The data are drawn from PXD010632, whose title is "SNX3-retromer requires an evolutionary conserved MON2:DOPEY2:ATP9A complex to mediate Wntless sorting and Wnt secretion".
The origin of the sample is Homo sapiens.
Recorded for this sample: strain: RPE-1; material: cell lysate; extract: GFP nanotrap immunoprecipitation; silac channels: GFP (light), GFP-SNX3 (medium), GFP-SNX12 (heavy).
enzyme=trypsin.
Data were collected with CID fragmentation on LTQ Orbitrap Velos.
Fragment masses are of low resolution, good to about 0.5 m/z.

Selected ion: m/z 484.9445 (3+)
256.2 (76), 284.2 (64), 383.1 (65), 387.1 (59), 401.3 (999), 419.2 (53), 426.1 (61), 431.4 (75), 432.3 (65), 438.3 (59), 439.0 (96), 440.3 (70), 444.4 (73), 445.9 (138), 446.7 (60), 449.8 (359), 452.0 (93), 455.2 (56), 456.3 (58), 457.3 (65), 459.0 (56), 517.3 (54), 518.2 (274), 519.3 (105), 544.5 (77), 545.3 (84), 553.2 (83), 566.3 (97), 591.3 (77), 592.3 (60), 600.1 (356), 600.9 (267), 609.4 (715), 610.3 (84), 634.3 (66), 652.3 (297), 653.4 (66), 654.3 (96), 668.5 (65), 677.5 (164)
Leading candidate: VK[+8.0142]ETADFK[+8.0142]VYTK[+8.0142] (confidence 0.99)
PTMs: a heavy SILAC label on K2, a heavy SILAC label on K8 and a heavy SILAC label on K12; Molecular formula: C48[13C]18H105N9[15N]6O20; Theoretical neutral mass: 1451.8086 Da; Precursor error: +2.1 ppm; Bond coverage: 8 of 11; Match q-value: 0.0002; Taxon: Homo sapiens; Precursor neutral mass: 1451.812 Da; Order not fixed by the main ion series: T4-D6, T11-K12
Assigned peaks:
256.2 76 y2
284.2 64 unknown
383.1 65 unknown
387.1 59 unknown
401.3 999 y6(2+)
419.2 53 y3
426.1 61 unknown
431.4 75 unknown
432.3 65 unknown
438.3 59 unknown
439.0 96 unknown
440.3 70 unknown
444.4 73 unknown
445.9 138 unknown
446.7 60 unknown
449.8 359 y7-18(2+)
452.0 93 y11(3+)
455.2 56 unknown
456.3 58 unknown
457.3 65 unknown
459.0 56 unknown
517.3 54 unknown
518.2 274 y4
519.3 105 y4+i
544.5 77 unknown
545.3 84 y9(2+)
553.2 83 unknown
566.3 97 unknown
591.3 77 unknown
592.3 60 unknown
600.1 356 unknown
600.9 267 unknown
609.4 715 y10(2+)
610.3 84 unknown
634.3 66 unknown
652.3 297 b6
653.4 66 b6+i
654.3 96 y5
668.5 65 unknown
677.5 164 y11(2+)